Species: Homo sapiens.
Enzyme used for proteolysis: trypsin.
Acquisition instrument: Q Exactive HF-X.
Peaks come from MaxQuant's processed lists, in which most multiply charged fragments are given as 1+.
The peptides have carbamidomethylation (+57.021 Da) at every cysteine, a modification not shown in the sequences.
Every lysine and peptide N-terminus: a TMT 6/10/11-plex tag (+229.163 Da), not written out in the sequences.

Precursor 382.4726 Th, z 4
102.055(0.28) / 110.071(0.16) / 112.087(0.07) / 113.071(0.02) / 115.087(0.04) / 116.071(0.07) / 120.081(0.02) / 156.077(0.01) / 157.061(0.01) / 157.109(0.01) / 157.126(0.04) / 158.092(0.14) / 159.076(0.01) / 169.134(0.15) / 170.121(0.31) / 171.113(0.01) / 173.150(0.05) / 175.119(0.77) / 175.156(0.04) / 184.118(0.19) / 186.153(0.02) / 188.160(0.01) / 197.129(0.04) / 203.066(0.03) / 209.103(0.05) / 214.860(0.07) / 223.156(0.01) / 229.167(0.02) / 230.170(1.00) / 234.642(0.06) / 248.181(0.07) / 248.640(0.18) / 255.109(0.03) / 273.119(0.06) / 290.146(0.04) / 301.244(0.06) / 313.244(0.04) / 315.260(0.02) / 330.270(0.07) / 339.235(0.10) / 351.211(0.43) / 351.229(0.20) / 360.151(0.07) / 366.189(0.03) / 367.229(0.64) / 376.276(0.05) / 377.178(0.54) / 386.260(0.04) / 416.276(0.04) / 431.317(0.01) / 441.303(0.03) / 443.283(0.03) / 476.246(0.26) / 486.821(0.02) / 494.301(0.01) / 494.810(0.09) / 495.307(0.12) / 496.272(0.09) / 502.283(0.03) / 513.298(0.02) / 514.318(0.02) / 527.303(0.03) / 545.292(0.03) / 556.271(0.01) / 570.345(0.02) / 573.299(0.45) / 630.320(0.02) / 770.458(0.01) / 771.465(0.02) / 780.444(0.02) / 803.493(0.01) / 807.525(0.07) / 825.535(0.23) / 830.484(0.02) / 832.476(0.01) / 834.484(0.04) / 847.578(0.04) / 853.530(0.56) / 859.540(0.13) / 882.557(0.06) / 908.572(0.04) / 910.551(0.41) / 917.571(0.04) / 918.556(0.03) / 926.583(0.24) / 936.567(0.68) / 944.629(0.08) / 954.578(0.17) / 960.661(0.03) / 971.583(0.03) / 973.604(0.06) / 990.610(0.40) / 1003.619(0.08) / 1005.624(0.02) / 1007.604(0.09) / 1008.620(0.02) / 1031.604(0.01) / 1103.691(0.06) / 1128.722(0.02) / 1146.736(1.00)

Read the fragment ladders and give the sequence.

Precursor neutral mass is 1525.861 Da (m/z 382.4726, charge state 4+).

y series (read from the C-terminus; start 19.018, water plus a proton):
y1 175.119: +156.101 = R
y2 290.146: +115.027 = D
y3 377.178: +87.032 = S
y4 476.246: +99.068 = V
y5 573.299: +97.053 = P
y7 1031.604: +458.305 = possibly K(+229.16) + T
Taking the last y ion from MH+ leaves 495.26 = possibly E + H, after taking off the terminal +229.16

Take a proton (1.007) as the start and read the b series from the N-terminus:
b1 367.229: +366.222 = H with the terminal +229.16
b2 496.272: +129.043 = E
b3 853.530: +357.258 = K(+229.16)
b4 954.578: +101.048 = T

The sequence assigned to this spectrum is HEKTPVSDR, and its computed mass is 1525.862 Da.

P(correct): 99%
Identified fragments:
y1	175.119
y2	290.146
y3	377.178
y4	476.246
y5	573.299
y7	1031.604
b1	367.229
b1 2+	184.118
b2	496.272
b2 2+	248.640
b3	853.530
b4	954.578
b5 3+	351.211
y1-H2O	157.109
y1-NH3	158.092
y2-NH3	273.119
y3-NH3	360.151
y5-NH3	556.271
b4-H2O	936.567
a1	339.235
a3	825.535
a4	926.583
int PV-CO	169.134
int PV	197.129
int SD	203.066
imm. E	102.055
imm. H	110.071
imm. R-NH3	112.087
intact tag	230.170